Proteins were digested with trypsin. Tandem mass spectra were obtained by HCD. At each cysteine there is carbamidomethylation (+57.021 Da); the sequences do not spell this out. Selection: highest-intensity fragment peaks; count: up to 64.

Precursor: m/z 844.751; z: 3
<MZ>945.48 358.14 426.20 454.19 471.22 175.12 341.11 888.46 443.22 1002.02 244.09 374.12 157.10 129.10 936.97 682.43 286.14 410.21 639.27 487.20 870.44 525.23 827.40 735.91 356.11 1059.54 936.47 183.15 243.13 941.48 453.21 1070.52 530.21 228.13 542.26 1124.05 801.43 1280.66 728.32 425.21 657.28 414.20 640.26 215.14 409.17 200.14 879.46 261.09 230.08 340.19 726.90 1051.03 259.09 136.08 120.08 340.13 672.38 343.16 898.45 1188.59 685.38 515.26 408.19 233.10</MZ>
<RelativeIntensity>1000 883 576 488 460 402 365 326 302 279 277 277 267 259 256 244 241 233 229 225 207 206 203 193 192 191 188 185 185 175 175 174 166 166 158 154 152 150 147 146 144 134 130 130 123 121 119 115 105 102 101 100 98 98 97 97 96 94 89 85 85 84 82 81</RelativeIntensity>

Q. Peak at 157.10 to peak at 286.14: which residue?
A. gap=129.04; residue=glutamate (E); residue mass=129.04

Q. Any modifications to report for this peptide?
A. Modified: yes (carbamylation on the N-terminus).

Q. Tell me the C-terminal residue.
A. Arginine, written R.

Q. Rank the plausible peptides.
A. (carb)-LEEDINSSMTNSTAASRPPVTLR - 0.99

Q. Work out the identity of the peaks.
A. [(945.48, "y18++"), (175.12, "y1"), (888.46, "y17++"), (1002.02, "y19++"), (374.12, "EED internal"), (157.10, "b1"), (129.10, "a1"), (936.97, "y18-NH3++"), (682.43, "y6"), (286.14, "b2"), (487.20, "EEDI internal"), (735.91, "y14++"), (356.11, "EED-H2O internal"), (1059.54, "y20++"), (936.47, "y18-H2O++"), (530.21, "b4"), (1124.05, "y21++"), (801.43, "y15++"), (879.46, "y17-H2O++"), (726.90, "y14-H2O++"), (343.16, "DIN internal"), (685.38, "y13++")]

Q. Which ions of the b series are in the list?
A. b1, b2 and b4.

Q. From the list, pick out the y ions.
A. y1, y6, y13, y14, y15, y17, y18, y19, y20 and y21.